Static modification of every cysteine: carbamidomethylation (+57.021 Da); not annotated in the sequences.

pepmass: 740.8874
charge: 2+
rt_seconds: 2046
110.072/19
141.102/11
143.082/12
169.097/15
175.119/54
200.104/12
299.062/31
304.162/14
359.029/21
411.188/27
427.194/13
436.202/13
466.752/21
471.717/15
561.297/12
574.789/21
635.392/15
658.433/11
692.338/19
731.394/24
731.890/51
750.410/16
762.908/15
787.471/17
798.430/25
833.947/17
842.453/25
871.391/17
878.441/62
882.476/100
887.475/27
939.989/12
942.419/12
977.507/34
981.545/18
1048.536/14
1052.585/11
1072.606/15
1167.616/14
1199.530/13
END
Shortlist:
- AASLNHHDLFSLR, 90%
PTMs: none; Molecular formula: C65H101N21O19; Theoretical neutral mass: 1479.7583 Da; Error: +1.3 ppm; Cleavages seen: 5 of 12; Species: Frankia alni; Measured neutral mass: 1479.760 Da; Order not shown by the fragments: S3-H6, L9-L12
Annotation: Imm-H = 110.072, b2 = 143.082, y1 = 175.119, y5 = 635.392, y6 = 750.410, y7 = 887.475

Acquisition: The sample originates from Frankia alni ACN14a. Experimental condition: strain: ACN14a. The sample was digested using trypsin. Instrument = Q Exactive.